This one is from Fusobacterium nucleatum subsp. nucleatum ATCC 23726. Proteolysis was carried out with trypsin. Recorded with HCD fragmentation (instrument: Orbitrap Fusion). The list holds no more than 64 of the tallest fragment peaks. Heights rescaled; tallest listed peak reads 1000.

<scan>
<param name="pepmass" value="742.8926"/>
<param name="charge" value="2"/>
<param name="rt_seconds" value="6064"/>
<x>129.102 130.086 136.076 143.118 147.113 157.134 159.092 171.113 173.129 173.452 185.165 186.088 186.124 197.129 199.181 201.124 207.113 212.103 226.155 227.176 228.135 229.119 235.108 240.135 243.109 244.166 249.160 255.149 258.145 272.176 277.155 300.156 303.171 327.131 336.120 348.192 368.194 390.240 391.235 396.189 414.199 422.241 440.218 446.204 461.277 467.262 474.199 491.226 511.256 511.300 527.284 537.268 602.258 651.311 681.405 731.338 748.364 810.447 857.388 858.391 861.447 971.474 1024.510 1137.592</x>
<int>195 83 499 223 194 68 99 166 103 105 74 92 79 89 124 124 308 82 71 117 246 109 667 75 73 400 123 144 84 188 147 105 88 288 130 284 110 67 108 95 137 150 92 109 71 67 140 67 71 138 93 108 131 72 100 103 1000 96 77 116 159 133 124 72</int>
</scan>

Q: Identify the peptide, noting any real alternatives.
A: YAILYIPNDFQK
Match confidence: secure, 99%

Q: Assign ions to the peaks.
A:
- 748.364: y6
- 235.108: b2
- 136.076: immonium Y
- 207.113: a2
- 327.131: int(PND)
- 348.192: b3
- 129.102: y1-H2O
- 147.113: y1
- 861.447: y7
- 422.241: y3
- 277.155: int(LY)
- 474.199: int(PNDF)
- 602.258: int(PNDFQ)
- 199.181: int(IL-CO)
- 1024.510: y8
- 249.160: int(LY-CO)
- 227.176: int(IL)
- 537.268: y4
- 731.338: y6-NH3
- 440.218: int(IPND)
- 258.145: y2-NH3
- 130.086: y1-NH3
- 212.103: int(PN)
- 1137.592: y9
- 651.311: y5
- 461.277: b4
- 390.240: int(ILY)